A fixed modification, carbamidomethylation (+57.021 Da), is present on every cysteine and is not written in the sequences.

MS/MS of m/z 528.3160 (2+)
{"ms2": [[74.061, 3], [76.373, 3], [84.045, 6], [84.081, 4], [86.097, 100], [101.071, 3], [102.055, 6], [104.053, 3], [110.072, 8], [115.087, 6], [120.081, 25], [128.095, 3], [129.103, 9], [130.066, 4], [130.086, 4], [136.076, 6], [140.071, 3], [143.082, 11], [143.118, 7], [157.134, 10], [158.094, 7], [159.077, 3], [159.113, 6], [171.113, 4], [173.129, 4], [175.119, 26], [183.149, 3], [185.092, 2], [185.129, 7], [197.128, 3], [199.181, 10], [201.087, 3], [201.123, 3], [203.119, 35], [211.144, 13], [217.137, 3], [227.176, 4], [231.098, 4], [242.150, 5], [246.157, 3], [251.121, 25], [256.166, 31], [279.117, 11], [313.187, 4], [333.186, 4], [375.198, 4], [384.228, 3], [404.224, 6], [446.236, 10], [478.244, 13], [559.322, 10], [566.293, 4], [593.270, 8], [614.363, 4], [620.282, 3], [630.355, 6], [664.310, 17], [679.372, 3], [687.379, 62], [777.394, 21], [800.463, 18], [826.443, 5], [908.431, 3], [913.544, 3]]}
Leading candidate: AALLGALAAER
Estimated probability: 99%
Alternatives: none found
Elemental formula: C46H82N14O14; Share of listed intensity explained: 56%; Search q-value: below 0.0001
Assignments: 175.119: y1, 375.198: y3, 446.236: y4, 559.322: y5, 630.355: y6, 687.379: y7, 800.463: y8, 913.544: y9, 143.082: b2, 256.166: b3, 158.094: y1-NH3, 115.087: a2, 143.118: internal LG-CO, 157.134: internal AL-CO, 171.113: internal LG, 185.129: internal AL, 199.181: internal LL-CO, 201.087: internal AE, 227.176: internal LL, 242.150: internal LGA, 313.187: internal GALA, 84.045: Imm-E-H2O, 86.097: Imm-L/I, 102.055: Imm-E

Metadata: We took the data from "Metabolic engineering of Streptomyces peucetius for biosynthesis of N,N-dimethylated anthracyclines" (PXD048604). Sample from Streptomyces peucetius subsp. caesius. For digestion, trypsin was used. Note that the data were acquired on Q Exactive HF with HCD fragmentation.